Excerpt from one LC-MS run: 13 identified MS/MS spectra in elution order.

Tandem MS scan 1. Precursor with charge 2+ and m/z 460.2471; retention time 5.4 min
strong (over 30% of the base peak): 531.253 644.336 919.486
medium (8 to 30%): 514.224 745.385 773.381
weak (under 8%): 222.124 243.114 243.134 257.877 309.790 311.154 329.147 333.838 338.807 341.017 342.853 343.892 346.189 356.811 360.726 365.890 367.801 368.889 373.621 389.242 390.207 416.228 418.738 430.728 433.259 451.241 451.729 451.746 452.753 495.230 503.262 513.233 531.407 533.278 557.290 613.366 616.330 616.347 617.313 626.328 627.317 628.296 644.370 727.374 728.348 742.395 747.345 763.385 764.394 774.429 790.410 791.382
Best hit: RSTADLEK
Est. probability: 0.98
Monoisotopic mass: 918.4771 Da
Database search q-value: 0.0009
Species: Brucella abortus
Order not fixed by the main ion series: S2-A4
What each peak is:
| m/z | ion |
|---|---|
| 243.134 | int(LE) |
| 389.242 | y3 |
| 416.228 | b4 |
| 451.241 | p-H2O^2+ |
| 451.729 | p-NH3^2+ |
| 451.746 | p-H2O^2+ isotope |
| 503.262 | a5 |
| 514.224 | b5-NH3 |
| 531.253 | b5 |
| 557.290 | y5-H2O |
| 616.347 | a6 |
| 626.328 | b6-H2O |
| 627.317 | b6-NH3 |
| 644.336 | b6 |
| 745.385 | y7-H2O |
| 763.385 | y7 |
| 773.381 | b7 |
| 919.486 | p |

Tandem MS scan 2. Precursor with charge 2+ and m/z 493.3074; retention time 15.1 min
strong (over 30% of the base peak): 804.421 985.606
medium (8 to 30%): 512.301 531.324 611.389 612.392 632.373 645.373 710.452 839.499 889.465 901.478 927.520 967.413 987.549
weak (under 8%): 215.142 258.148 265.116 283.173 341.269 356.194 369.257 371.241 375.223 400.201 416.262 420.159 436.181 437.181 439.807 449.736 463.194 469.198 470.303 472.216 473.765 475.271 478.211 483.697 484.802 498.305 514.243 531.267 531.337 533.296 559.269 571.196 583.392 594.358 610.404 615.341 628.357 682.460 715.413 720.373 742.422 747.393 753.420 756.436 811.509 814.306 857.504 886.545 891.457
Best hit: VIREIVEK
Est. probability: 0.99
Monoisotopic mass: 984.5968 Da
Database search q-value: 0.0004
Species: Brucella abortus
Order not fixed by the main ion series: I2-R3
What each peak is:
| m/z | ion |
|---|---|
| 258.148 | y2-H2O |
| 341.269 | a3 |
| 369.257 | b3 |
| 375.223 | y3 |
| 470.303 | y4-H2O |
| 484.802 | p-NH3^2+ |
| 498.305 | b4 |
| 583.392 | a5 |
| 594.358 | b5-NH3 |
| 611.389 | b5 |
| 682.460 | a6 |
| 710.452 | b6 |
| 756.436 | y6-NH3 |
| 811.509 | a7 |
| 839.499 | b7 |
| 886.545 | y7 |
| 985.606 | p |

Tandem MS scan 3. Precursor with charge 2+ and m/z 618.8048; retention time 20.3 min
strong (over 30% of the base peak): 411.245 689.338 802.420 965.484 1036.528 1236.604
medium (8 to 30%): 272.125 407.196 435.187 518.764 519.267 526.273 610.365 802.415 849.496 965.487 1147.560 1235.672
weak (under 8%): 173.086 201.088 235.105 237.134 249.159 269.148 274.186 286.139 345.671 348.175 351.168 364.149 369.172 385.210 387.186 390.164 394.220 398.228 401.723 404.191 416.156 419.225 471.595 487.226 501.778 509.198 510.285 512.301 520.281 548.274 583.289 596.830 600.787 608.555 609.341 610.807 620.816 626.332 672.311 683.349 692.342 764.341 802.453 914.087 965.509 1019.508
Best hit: AEAYIYDHVR
Est. probability: 0.99
Monoisotopic mass: 1235.5935 Da
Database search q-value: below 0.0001
Species: Brucella abortus
Order not fixed by the main ion series: V9-R10
What each peak is:
| m/z | ion |
|---|---|
| 201.088 | b2 |
| 237.134 | int(HV) |
| 272.125 | b3 |
| 274.186 | y2 |
| 364.149 | int(EAY) |
| 394.220 | y3-NH3 |
| 407.196 | a4 |
| 411.245 | y3 |
| 416.156 | int(YDH) |
| 435.187 | b4 |
| 518.764 | y8^2+ |
| 519.267 | y8^2+ isotope |
| 520.281 | a5 |
| 526.273 | y4 |
| 548.274 | b5 |
| 583.289 | y9^2+ |
| 672.311 | y5-NH3 |
| 689.338 | y5 |
| 802.420 | y6 |
| 965.484 | y7 |
| 1019.508 | y8-NH3 |
| 1036.528 | y8 |
| 1147.560 | y9-H2O |
| 1236.604 | p |

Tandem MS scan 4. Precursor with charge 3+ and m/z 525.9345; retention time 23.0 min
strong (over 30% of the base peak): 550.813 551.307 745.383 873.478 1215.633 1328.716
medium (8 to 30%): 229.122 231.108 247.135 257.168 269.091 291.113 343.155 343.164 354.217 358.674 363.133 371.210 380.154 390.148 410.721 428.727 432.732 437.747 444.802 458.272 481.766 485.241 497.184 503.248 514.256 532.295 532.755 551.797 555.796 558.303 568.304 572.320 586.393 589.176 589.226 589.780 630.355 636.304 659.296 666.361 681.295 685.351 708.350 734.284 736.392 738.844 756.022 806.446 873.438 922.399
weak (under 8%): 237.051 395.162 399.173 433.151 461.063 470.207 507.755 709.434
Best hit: SC[+57.0215]IDAGVKDVQEVR
Est. probability: 0.90
Monoisotopic mass: 1574.7723 Da
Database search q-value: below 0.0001
Species: Brucella abortus
Order not fixed by the main ion series: S1-C2, D4-V7, V10-R14
What each peak is:
| m/z | ion |
|---|---|
| 343.164 | int(DVQ) |
| 428.727 | y7-NH3^2+ |
| 630.355 | y5 |
| 745.383 | y6 |
| 873.478 | y7 |
| 1215.633 | y11 |
| 1328.716 | y12 |

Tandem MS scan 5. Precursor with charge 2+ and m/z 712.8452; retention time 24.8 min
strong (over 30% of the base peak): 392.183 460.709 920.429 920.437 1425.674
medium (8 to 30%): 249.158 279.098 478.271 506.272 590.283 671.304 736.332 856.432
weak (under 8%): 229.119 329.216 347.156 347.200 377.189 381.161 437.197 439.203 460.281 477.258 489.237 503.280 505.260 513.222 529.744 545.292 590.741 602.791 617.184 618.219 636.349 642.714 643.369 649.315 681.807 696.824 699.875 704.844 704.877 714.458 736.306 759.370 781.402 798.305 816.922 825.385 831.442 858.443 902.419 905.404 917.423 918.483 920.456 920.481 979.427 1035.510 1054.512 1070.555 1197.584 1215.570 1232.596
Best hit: IDYLPSSM[+15.9949]GAQAR
Est. probability: 0.90
Monoisotopic mass: 1423.6766 Da
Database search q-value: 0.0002
Species: Brucella abortus
Order not fixed by the main ion series: I1-D2, P5-S6, M8-R13
What each peak is:
| m/z | ion |
|---|---|
| 229.119 | b2 |
| 392.183 | b3 |
| 460.709 | y9^2+ |
| 489.237 | int(DYLP) |
| 505.260 | b4 |
| 590.283 | y11-NH3^2+ |
| 649.315 | y6 |
| 736.332 | y7 |
| 856.432 | y9-CH4SO |
| 902.419 | y9-H2O |
| 905.404 | b8-H2O |
| 920.429 | y9 |

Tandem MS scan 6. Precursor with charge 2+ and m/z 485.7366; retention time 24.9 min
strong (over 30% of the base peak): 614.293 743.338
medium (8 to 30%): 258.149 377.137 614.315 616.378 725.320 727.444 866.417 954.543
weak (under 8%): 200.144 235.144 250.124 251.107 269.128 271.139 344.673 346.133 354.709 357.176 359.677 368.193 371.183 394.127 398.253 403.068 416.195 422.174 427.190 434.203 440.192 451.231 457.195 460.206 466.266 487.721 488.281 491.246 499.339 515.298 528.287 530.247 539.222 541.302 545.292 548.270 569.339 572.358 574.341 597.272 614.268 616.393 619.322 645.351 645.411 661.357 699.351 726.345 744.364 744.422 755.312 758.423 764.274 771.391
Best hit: NIEYFER
Est. probability: 0.90
Monoisotopic mass: 969.4556 Da
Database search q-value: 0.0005
Species: Brucella abortus
Order not fixed by the main ion series: N1-I2, F5-R7
What each peak is:
| m/z | ion |
|---|---|
| 357.176 | b3 |
| 434.203 | y3-NH3 |
| 451.231 | y3 |
| 597.272 | y4-NH3 |
| 614.293 | y4 |
| 725.320 | y5-H2O |
| 743.338 | y5 |

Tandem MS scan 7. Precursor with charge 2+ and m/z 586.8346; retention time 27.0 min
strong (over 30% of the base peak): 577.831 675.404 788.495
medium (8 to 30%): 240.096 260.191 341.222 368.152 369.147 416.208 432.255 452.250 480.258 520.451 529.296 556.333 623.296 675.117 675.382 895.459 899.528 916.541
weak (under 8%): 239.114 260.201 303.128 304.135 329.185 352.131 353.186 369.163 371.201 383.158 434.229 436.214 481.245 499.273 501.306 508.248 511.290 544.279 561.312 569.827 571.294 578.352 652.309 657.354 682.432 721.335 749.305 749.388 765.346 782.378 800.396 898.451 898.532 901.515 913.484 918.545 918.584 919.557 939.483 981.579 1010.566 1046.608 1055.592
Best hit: QQQISTNLLK
Est. probability: 0.99
Monoisotopic mass: 1171.6561 Da
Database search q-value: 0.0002
Species: Brucella abortus
Order not fixed by the main ion series: S5-N7, L9-K10
What each peak is:
| m/z | ion |
|---|---|
| 239.114 | b2-H2O |
| 240.096 | b2-NH3 |
| 260.201 | y2 |
| 329.185 | int(QIS) |
| 341.222 | int(NLL) |
| 368.152 | b3-NH3 |
| 480.258 | b4-H2O |
| 481.245 | b4-NH3 |
| 577.831 | p-H2O^2+ |
| 675.404 | y6 |
| 782.378 | b7-H2O |
| 788.495 | y7 |
| 800.396 | b7 |
| 895.459 | b8-H2O |
| 898.532 | y8-H2O |
| 899.528 | y8-NH3 |
| 913.484 | b8 |
| 916.541 | y8 |

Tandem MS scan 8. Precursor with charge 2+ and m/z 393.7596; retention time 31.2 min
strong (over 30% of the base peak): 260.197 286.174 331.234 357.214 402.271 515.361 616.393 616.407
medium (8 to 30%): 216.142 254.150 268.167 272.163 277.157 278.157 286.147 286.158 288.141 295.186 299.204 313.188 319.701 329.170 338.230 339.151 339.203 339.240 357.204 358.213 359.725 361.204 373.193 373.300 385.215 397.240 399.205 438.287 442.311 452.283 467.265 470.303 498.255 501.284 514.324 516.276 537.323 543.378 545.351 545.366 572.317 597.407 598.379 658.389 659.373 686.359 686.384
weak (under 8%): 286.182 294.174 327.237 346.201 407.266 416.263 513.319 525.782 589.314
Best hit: GITIAALK
Est. probability: 0.99
Monoisotopic mass: 785.5011 Da
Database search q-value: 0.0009
Species: Brucella abortus
Order not fixed by the main ion series: G1-I2, L7-K8
What each peak is:
| m/z | ion |
|---|---|
| 254.150 | b3-H2O |
| 260.197 | y2 |
| 272.163 | b3 |
| 331.234 | y3 |
| 357.214 | int(TIAA) |
| 402.271 | y4 |
| 515.361 | y5 |
| 616.407 | y6 |

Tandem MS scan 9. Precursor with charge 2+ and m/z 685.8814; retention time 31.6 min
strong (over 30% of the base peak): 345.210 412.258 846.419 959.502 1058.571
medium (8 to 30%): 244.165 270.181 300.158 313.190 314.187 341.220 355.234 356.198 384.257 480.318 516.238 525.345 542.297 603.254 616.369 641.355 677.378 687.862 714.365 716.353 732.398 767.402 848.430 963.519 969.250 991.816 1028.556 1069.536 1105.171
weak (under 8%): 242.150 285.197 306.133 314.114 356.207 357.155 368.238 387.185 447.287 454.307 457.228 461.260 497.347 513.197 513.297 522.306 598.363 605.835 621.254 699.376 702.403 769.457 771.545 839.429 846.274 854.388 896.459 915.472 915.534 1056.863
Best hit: AAGIVIDDTAVTPK
Est. probability: 0.90
Monoisotopic mass: 1369.7453 Da
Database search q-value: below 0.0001
Species: Brucella abortus
Order not fixed by the main ion series: A1-I4, T9-V11, P13-K14
What each peak is:
| m/z | ion |
|---|---|
| 242.150 | int(AGI) |
| 244.165 | y2 |
| 270.181 | int(GIV) |
| 313.190 | b4 |
| 341.220 | int(AGIV) |
| 345.210 | y3 |
| 384.257 | a5 |
| 387.185 | int(DTAV) |
| 412.258 | b5 |
| 497.347 | a6 |
| 525.345 | b6 |
| 598.363 | y6-H2O |
| 605.835 | y12-H2O^2+ |
| 616.369 | y6 |
| 641.355 | y13-H2O^2+ |
| 677.378 | p-NH3^2+ |
| 714.365 | y7-NH3 |
| 846.419 | y8 |
| 959.502 | y9 |
| 1058.571 | y10 |

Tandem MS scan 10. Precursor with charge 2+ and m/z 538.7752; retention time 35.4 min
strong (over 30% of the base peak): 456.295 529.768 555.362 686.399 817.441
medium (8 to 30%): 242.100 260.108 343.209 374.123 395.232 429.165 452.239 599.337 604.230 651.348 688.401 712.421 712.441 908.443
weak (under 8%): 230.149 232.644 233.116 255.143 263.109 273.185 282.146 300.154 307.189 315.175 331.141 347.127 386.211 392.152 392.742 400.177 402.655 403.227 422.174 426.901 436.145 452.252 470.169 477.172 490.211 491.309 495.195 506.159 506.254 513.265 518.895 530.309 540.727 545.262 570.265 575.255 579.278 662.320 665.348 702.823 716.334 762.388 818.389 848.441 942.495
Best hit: QMMMVLAPR
Est. probability: 0.99
Monoisotopic mass: 1075.5341 Da
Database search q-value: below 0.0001
Species: Brucella abortus
Order not fixed by the main ion series: Q1-M2, A7-R9
What each peak is:
| m/z | ion |
|---|---|
| 242.100 | b2-H2O |
| 255.143 | y2-NH3 |
| 260.108 | b2 |
| 343.209 | y3 |
| 374.123 | b3-NH3 |
| 456.295 | y4 |
| 529.768 | p-H2O^2+ |
| 555.362 | y5 |
| 604.230 | b5-NH3 |
| 686.399 | y6 |
| 716.334 | b6-H2O |
| 817.441 | y7 |

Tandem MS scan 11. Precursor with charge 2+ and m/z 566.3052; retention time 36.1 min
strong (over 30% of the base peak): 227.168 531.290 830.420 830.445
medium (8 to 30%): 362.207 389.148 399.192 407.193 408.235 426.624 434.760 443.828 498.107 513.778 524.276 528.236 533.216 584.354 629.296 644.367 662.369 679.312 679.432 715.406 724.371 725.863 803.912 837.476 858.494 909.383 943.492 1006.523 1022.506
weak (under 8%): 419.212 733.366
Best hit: STLDAILENR
Est. probability: 0.90
Monoisotopic mass: 1130.5932 Da
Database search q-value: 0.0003
Species: Brucella abortus
Order not fixed by the main ion series: S1-L3, L7-R10
What each peak is:
| m/z | ion |
|---|---|
| 399.192 | b4-H2O |
| 513.778 | y9-H2O^2+ |
| 531.290 | y4 |
| 644.367 | y5 |
| 715.406 | y6 |
| 830.445 | y7 |

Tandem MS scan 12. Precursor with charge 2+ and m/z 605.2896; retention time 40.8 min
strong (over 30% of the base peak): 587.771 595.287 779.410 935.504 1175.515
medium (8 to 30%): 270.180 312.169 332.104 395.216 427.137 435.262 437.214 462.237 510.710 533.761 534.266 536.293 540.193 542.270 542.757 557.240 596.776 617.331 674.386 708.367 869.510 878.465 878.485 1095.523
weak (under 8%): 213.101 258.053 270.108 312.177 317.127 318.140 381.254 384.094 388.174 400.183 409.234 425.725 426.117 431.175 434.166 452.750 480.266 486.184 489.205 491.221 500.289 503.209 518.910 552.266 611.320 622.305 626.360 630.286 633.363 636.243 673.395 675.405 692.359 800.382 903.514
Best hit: NC[+57.0215]GVALDFWK
Est. probability: 0.99
Monoisotopic mass: 1208.5648 Da
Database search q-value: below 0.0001
Species: Brucella abortus
Order not fixed by the main ion series: F8-K10
What each peak is:
| m/z | ion |
|---|---|
| 258.053 | b2-NH3 |
| 332.104 | b3 |
| 431.175 | b4 |
| 480.266 | y3 |
| 595.287 | y4 |
| 596.776 | p-NH3^2+ |
| 708.367 | y5 |
| 779.410 | y6 |
| 878.485 | y7 |
| 935.504 | y8 |
| 1095.523 | y9 |

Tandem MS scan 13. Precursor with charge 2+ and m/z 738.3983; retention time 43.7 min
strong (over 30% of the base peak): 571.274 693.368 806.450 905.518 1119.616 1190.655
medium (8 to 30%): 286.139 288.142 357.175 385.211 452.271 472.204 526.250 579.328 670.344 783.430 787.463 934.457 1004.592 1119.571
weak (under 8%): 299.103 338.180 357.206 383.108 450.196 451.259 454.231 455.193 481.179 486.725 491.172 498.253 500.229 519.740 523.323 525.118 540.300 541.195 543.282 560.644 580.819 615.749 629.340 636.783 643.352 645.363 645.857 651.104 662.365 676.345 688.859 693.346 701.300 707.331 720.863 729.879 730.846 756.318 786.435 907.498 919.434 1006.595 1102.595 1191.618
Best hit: DAVADVVLNQLYR
Est. probability: 0.99
Monoisotopic mass: 1474.7780 Da
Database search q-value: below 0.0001
Species: Brucella abortus
Order not fixed by the main ion series: D1-A2, Y12-R13
What each peak is:
| m/z | ion |
|---|---|
| 286.139 | b3 |
| 338.180 | y2 |
| 357.175 | b4 |
| 385.211 | int(VADV) |
| 451.259 | y3 |
| 472.204 | b5 |
| 571.274 | b6 |
| 579.328 | y4 |
| 645.363 | y11^2+ |
| 670.344 | b7 |
| 676.345 | y5-NH3 |
| 693.368 | y5 |
| 729.879 | p-NH3^2+ |
| 783.430 | b8 |
| 806.450 | y6 |
| 905.518 | y7 |
| 1004.592 | y8 |
| 1102.595 | y9-NH3 |
| 1119.616 | y9 |
| 1190.655 | y10 |

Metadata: Sample from Brucella abortus. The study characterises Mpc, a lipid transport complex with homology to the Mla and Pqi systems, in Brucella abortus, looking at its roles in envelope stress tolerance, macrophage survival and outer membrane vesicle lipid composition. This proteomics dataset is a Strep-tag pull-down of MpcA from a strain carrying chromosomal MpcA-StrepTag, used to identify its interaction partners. Sample details: material: cell lysate; extract: Strep-tag affinity pull-down of MpcA (MagStrep XT beads). Proteolysis: trypsin. The data come from timsTOF Pro.